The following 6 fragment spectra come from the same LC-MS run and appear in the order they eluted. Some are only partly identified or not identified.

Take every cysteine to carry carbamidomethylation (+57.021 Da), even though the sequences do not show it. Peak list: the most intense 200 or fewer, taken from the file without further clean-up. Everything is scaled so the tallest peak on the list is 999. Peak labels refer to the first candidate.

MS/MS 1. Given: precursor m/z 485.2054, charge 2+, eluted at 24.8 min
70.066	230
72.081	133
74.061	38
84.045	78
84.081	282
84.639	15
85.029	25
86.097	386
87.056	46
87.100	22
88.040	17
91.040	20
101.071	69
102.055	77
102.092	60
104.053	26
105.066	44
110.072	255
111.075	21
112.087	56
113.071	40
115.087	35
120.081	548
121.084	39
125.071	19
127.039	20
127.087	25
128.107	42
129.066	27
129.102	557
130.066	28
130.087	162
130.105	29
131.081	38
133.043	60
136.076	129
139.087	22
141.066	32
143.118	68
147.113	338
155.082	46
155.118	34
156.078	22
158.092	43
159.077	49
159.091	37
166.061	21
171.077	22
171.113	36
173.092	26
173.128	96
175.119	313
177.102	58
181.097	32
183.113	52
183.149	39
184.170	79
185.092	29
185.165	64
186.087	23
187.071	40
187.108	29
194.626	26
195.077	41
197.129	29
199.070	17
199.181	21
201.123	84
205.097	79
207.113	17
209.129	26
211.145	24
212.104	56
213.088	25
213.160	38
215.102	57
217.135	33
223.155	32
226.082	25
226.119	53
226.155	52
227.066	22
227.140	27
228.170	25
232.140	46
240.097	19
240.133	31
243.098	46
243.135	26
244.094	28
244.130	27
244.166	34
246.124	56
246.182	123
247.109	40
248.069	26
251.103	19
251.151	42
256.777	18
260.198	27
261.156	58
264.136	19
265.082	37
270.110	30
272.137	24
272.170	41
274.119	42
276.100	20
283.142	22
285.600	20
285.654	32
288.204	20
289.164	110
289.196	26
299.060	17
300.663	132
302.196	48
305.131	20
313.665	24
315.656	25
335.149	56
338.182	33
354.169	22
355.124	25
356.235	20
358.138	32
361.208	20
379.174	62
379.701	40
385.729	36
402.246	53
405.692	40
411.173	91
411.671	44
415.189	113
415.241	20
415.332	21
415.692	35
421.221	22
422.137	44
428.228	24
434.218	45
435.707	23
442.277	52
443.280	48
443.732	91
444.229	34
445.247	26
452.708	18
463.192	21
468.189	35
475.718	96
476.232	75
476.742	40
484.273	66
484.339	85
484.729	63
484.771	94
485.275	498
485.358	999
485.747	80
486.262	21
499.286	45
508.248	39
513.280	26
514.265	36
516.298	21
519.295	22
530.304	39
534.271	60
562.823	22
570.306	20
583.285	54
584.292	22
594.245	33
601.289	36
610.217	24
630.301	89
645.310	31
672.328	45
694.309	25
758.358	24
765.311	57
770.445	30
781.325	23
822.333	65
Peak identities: 72.081 V immonium; 87.056 N immonium; 112.087 R-NH3 immonium; 120.081 F immonium; 121.084 F immonium 13C; 133.043 C(cam) immonium; 158.092 y1-NH3; 175.119 y1; 177.102 a2; 205.097 b2; 335.149 y2; 434.218 y3; 594.245 y4; 765.311 y6; 822.333 y7
Match: FGGNCVCR 99%
PTMs: only the fixed ones | Formula: C38H60N14O12S2 | Precursor neutral mass: 968.396 Da

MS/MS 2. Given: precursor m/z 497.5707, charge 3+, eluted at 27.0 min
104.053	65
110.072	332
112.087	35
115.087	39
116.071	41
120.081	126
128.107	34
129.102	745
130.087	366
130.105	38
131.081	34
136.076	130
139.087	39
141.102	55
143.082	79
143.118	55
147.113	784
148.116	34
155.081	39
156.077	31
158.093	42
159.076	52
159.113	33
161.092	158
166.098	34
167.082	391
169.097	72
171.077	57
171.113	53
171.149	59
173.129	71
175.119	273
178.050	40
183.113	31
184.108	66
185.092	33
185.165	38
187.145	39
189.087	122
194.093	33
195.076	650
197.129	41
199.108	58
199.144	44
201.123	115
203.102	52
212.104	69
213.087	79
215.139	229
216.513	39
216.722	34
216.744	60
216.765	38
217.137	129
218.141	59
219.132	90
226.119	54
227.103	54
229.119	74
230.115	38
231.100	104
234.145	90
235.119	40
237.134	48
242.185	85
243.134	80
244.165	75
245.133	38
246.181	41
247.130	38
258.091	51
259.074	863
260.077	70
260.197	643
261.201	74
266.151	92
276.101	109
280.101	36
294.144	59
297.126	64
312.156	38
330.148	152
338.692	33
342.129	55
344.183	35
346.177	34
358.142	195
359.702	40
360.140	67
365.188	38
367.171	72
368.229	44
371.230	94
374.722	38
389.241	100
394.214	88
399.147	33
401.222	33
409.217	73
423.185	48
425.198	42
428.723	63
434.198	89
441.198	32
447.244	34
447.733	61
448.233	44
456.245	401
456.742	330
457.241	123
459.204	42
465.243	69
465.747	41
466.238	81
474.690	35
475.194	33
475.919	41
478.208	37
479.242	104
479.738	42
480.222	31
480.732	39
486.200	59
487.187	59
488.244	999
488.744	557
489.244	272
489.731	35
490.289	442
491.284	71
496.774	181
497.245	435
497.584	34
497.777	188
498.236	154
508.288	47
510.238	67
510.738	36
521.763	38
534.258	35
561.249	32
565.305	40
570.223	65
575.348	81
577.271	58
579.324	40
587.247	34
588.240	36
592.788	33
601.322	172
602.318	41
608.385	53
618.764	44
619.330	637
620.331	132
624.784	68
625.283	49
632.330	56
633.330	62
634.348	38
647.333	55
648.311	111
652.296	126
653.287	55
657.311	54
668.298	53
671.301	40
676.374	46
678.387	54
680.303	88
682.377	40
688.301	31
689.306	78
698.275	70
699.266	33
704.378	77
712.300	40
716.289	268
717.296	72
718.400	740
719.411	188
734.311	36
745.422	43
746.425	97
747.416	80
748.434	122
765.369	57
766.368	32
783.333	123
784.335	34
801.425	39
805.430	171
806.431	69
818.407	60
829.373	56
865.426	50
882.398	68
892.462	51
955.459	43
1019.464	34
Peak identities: 104.053 M immonium; 110.072 H immonium; 129.102 y1-H2O; 130.087 y1-NH3; 130.105 y1-H2O 13C; 147.113 y1; 148.116 y1 13C; 215.139 a2; 234.145 y2; 243.134 b2; 344.183 b3; 346.177 b6-NH3 2+; 365.188 y3; 510.238 y9 2+; 510.738 y9 2+ 13C; 592.788 y11-CH4SO 2+; 624.784 y11 2+; 625.283 y11 2+ 13C; 657.311 y12-CH4SO 2+; 680.303 y12-H2O 2+; 689.306 y12 2+; 712.300 y6; 783.333 y7; 784.335 y7 13C; 818.407 y8-CH4SO; 882.398 y8; 955.459 y9-CH4SO; 1019.464 y9
Match: IETQHVAAM(ox)EMSK 70%; or IETQHVAAMEM(ox)SK 30%
Precursor neutral mass: 1489.690 Da

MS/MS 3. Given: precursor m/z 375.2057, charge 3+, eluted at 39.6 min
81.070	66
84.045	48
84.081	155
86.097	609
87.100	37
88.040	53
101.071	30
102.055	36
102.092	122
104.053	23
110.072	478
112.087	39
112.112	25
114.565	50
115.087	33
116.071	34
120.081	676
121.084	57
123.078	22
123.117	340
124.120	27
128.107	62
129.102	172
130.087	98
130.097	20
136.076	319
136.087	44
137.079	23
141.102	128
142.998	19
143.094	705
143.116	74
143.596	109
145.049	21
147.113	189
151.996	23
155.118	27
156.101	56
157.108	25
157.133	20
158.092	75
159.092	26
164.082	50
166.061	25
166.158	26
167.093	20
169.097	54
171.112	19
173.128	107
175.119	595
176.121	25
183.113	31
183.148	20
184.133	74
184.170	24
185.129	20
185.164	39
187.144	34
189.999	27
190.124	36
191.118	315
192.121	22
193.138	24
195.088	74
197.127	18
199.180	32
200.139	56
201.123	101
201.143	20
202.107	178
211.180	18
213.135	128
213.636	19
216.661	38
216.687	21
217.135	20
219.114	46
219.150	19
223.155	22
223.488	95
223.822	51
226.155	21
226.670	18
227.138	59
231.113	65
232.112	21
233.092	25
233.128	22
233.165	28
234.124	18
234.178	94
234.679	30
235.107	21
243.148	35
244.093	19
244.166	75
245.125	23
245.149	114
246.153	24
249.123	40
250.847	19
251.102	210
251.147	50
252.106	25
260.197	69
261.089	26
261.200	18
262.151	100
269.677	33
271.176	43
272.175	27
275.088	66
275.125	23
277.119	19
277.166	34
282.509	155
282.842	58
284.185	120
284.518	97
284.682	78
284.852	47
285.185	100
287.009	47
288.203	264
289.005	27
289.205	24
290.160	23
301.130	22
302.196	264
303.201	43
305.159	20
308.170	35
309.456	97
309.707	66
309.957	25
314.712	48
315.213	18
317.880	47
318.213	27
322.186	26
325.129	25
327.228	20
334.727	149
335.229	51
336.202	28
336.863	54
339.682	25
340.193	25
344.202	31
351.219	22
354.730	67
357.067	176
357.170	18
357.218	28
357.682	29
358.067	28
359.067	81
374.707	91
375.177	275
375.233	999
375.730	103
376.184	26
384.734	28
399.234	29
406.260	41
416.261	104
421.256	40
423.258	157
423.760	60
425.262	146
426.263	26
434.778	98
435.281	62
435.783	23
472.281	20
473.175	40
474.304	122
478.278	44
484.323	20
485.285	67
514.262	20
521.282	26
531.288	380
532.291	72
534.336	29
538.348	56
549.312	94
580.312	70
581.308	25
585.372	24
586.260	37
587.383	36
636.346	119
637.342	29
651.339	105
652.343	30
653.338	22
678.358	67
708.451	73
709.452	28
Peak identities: 86.097 L/I immonium; 87.100 L/I immonium 13C; 88.040 a1; 110.072 H immonium; 112.087 R-NH3 immonium; 136.076 Y immonium; 137.079 Y immonium 13C; 157.108 y1-H2O; 158.092 y1-NH3; 175.119 y1; 176.121 y1 13C; 213.135 y3 2+; 213.636 y3 2+ 13C; 251.102 a2; 252.106 a2 13C; 261.089 b2-H2O; 269.677 y4 2+; 271.176 y2-NH3; 282.509 y7 3+; 282.842 y7 3+ 13C; 288.203 y2; 289.205 y2 13C; 308.170 int(HGL); 336.863 y8 3+; 354.730 y6 2+; 421.256 int(HGLI); 423.258 y7 2+; 423.760 y7 2+ 13C; 425.262 y3; 426.263 y3 13C; 473.175 b4; 538.348 y4; 586.260 b5; 708.451 y6; 709.452 y6 13C
Match: DYHGLIHIR 99%
PTMs: none | Formula: C51H78N16O13 | Precursor neutral mass: 1122.595 Da

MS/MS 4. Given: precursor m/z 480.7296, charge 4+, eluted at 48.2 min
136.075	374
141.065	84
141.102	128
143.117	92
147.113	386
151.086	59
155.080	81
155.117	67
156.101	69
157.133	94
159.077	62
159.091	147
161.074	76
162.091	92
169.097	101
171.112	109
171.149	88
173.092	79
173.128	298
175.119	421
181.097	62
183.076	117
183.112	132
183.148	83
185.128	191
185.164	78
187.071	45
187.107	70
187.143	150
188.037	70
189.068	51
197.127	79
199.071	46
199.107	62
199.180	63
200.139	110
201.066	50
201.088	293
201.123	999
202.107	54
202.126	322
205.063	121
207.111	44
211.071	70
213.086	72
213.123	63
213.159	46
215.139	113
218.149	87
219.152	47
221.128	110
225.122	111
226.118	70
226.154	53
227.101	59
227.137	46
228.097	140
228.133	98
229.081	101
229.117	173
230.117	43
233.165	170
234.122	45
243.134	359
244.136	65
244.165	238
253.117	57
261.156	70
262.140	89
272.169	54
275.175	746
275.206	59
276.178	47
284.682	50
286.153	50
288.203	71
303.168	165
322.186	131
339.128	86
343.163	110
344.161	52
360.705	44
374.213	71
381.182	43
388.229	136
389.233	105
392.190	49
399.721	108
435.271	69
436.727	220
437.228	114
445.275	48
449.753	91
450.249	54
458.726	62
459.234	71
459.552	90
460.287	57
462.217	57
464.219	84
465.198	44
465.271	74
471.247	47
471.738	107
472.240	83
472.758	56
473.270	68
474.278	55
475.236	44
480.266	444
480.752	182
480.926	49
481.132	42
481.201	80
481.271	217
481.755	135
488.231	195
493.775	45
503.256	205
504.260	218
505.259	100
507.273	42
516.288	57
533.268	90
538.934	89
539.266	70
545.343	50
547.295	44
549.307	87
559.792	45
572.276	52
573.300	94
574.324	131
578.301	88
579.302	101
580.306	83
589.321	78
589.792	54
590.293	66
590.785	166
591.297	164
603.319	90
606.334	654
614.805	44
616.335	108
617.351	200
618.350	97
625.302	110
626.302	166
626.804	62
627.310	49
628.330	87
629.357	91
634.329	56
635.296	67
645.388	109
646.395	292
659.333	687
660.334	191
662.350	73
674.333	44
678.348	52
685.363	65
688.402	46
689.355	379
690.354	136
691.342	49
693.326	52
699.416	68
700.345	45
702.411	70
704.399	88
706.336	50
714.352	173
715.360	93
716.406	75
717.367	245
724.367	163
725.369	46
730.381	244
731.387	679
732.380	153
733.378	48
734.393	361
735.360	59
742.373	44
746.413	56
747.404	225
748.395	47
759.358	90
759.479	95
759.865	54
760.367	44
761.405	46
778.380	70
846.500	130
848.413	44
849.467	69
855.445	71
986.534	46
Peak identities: 141.065 b2-CH4SO; 147.113 y1; 205.063 b2; 275.206 y2; 460.287 y4; 493.775 y8 2+; 538.934 y14 3+; 539.266 y14 3+ 13C; 589.321 y5; 614.805 y10-H2O 2+; 659.333 y11 2+; 702.411 y6; 986.534 y8
Match: GM(ox)TPAEAEMHFLENAKK 90%
PTMs: oxidation on M2 | Formula: C82H130N22O27S2 | Precursor neutral mass: 1918.889 Da

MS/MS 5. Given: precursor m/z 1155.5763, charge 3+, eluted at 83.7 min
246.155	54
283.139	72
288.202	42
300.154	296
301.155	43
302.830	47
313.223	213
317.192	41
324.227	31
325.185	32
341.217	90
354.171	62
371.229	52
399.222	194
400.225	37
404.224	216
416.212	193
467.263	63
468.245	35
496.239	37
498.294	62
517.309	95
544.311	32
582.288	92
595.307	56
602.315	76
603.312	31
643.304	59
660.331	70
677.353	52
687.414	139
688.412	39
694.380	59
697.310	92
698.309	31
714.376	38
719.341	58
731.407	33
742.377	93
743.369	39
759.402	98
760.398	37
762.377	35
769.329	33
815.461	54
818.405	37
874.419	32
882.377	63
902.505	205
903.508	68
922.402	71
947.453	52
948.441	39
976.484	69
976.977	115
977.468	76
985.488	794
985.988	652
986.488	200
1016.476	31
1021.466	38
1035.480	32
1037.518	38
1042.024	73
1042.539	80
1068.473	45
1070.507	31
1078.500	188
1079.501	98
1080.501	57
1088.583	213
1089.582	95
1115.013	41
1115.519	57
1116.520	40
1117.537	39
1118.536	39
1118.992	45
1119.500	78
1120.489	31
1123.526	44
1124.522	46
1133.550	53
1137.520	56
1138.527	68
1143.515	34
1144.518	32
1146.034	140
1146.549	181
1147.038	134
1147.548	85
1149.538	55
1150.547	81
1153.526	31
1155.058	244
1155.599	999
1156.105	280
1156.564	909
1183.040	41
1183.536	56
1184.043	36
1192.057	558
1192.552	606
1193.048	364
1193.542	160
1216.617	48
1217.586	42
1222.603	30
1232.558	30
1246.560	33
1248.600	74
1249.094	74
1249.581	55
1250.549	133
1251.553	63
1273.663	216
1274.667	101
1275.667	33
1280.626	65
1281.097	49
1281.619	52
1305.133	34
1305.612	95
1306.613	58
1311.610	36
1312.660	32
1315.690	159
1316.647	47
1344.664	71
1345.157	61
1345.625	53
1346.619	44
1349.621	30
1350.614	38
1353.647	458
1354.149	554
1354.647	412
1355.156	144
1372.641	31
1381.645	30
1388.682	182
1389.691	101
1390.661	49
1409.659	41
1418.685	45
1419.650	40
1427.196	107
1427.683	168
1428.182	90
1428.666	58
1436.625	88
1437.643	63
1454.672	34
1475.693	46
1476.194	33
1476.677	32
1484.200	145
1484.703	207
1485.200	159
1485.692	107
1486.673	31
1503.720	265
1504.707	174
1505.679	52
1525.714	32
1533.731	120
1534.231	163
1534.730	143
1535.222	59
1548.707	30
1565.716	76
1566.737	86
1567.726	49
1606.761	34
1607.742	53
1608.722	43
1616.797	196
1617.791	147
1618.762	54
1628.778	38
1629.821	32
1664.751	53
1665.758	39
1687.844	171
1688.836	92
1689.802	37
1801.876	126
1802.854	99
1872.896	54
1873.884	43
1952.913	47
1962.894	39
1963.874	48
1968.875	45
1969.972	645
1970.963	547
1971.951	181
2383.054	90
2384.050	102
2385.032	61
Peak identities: 300.154 b3; 301.155 b3 13C; 324.227 int(PLI); 341.217 int(AGIV); 371.229 a4; 399.222 b4; 400.225 b4 13C; 416.212 y4; 498.294 b5; 544.311 y5; 595.307 b6-NH3; 731.407 a7; 742.377 b7-NH3; 759.402 b7; 762.377 y7; 922.402 y8; 1021.466 y9; 1078.500 y10; 1079.501 y10 13C; 1080.501 y10 13C2; 1115.013 y22 2+; 1115.519 y22 2+ 13C; 1143.515 y23 2+; 1183.040 y24-H2O 2+; 1183.536 y24-H2O 2+ 13C; 1184.043 y24-H2O 2+ 13C2; 1192.057 y24 2+; 1192.552 y24 2+ 13C; 1193.048 y24 2+ 13C2; 1193.542 y24 2+ 13C3; 1222.603 b25 2+; 1232.558 y12-H2O; 1248.600 y25 2+; 1249.094 y25 2+ 13C; 1250.549 y12; 1251.553 y12 13C; 1305.133 y26 2+; 1344.664 y27-H2O 2+; 1345.157 y27-H2O 2+ 13C; 1349.621 y13; 1350.614 y13 13C; 1353.647 y27 2+; 1354.149 y27 2+ 13C; 1354.647 y27 2+ 13C2; 1355.156 y27 2+ 13C3; 1418.685 y28-NH3 2+; 1419.650 y14-NH3; 1427.196 y28 2+; 1436.625 y14; 1475.693 y29-NH3 2+; 1476.194 y29-NH3 2+ 13C; 1484.200 y29 2+; 1484.703 y29 2+ 13C; 1485.200 y29 2+ 13C2; 1485.692 y29 2+ 13C3; 1533.731 y30 2+; 1534.231 y30 2+ 13C; 1534.730 y30 2+ 13C2; 1535.222 y30 2+ 13C3; 1565.716 y15; 1664.751 y16; 1665.758 y16 13C; 1687.844 b17; 1688.836 b17 13C; 1962.894 y20; 2383.054 y24; 2384.050 y24 13C
Match: GELVVNFPLIPGHEGAGIVESVGDGVCSMKPGDK 99%
PTMs: only the fixed ones | Formula: C151H242N40O49S2 | Precursor neutral mass: 3463.707 Da

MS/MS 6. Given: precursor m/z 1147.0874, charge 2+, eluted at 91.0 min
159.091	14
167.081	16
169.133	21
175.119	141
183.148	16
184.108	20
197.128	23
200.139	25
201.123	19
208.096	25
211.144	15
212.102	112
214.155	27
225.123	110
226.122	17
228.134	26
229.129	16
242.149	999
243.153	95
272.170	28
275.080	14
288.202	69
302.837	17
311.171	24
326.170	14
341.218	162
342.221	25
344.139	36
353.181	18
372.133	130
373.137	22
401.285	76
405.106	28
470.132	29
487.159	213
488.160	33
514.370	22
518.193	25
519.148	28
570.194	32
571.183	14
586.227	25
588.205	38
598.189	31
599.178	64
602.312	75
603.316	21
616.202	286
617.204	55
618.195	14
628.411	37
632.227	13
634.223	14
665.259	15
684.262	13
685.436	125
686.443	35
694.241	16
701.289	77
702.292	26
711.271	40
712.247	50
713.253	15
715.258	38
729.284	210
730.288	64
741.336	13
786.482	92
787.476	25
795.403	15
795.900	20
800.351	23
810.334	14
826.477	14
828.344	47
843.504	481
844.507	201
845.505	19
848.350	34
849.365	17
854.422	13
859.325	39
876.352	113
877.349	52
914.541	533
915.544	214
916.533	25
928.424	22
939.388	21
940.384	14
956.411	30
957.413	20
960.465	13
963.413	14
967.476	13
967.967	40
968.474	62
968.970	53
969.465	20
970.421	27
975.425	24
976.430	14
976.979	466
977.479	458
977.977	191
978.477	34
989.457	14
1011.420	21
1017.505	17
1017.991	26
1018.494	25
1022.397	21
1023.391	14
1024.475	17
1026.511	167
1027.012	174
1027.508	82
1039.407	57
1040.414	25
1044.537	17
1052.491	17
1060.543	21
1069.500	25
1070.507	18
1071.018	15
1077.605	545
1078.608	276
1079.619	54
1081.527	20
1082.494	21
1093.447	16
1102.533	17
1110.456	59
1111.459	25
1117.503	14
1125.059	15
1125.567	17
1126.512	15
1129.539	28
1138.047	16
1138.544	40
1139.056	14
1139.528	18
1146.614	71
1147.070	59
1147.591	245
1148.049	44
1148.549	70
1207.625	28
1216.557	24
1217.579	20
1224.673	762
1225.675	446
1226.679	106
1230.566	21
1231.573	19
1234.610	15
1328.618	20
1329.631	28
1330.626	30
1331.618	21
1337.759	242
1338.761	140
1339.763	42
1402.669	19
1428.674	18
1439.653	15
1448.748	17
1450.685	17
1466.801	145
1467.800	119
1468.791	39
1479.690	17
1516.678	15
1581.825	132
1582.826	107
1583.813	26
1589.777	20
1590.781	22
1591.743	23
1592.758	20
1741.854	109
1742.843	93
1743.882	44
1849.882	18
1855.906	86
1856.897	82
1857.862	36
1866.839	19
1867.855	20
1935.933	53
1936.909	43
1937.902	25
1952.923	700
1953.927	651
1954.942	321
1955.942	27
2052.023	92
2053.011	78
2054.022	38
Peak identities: 169.133 int(VP-CO); 175.119 y1; 184.108 int(PN-CO); 197.128 int(VP); 200.139 int(QV-CO); 212.102 int(PN); 214.155 a2; 225.123 b2-NH3; 228.134 int(QV); 242.149 b2; 243.153 b2 13C; 275.080 int(NC); 288.202 y2; 311.171 int(VPN); 341.218 b3; 342.221 b3 13C; 372.133 int(PNC); 373.137 int(PNC) 13C; 401.285 y3; 405.106 int(CDE); 487.159 int(PNCD); 488.160 int(PNCD) 13C; 514.370 y4; 518.193 int(CDEI); 519.148 int(NCDE); 616.202 int(PNCDE); 617.204 int(PNCDE) 13C; 628.411 y5; 685.436 y6; 686.443 y6 13C; 729.284 int(PNCDEI); 730.288 int(PNCDEI) 13C; 786.482 y7; 826.477 y8-NH3; 843.504 y8; 844.507 y8 13C; 845.505 y8 13C2; 914.541 y9; 915.544 y9 13C; 928.424 a8; 939.388 b8-NH3; 940.384 b8-NH3 13C; 956.411 b8; 957.413 b8 13C; 967.967 y17-H2O 2+; 968.474 y17-NH3 2+; 968.970 y17-NH3 2+ 13C; 969.465 y17-NH3 2+ 13C2; 976.979 y17 2+; 977.479 y17 2+ 13C; 977.977 y17 2+ 13C2; 978.477 y17 2+ 13C3; 1017.505 y18-H2O 2+; 1017.991 y18-NH3 2+; 1018.494 y18-NH3 2+ 13C; 1026.511 y18 2+; 1027.012 y18 2+ 13C; 1027.508 y18 2+ 13C2; 1069.500 b9; 1070.507 b9 13C; 1077.605 y10; 1078.608 y10 13C; 1079.619 y10 13C2; 1081.527 y19-H2O 2+; 1216.557 b10; 1224.673 y11; 1225.675 y11 13C; 1226.679 y11 13C2; 1337.759 y12; 1338.761 y12 13C; 1339.763 y12 13C2; 1466.801 y13; 1467.800 y13 13C; 1581.825 y14; 1582.826 y14 13C; 1741.854 y15; 1742.843 y15 13C; 1855.906 y16; 1856.897 y16 13C; 1935.933 y17-NH3; 2052.023 y18; 2053.011 y18 13C; 2054.022 y18 13C2
Match: IQVPNCDEIFYAGTGNLLLR 99%
PTMs: only the fixed ones | Formula: C102H161N27O31S | Precursor neutral mass: 2292.160 Da

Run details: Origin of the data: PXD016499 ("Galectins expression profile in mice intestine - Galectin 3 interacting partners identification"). Origin (species): Mus musculus. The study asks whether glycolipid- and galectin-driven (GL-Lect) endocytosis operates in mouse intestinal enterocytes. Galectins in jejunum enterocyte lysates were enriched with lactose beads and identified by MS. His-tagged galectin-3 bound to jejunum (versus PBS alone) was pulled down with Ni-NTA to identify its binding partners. Sample details: strain: C57BL/6; material: jejunum enterocytes. The digest was prepared with trypsin. Spectra were acquired by HCD fragmentation.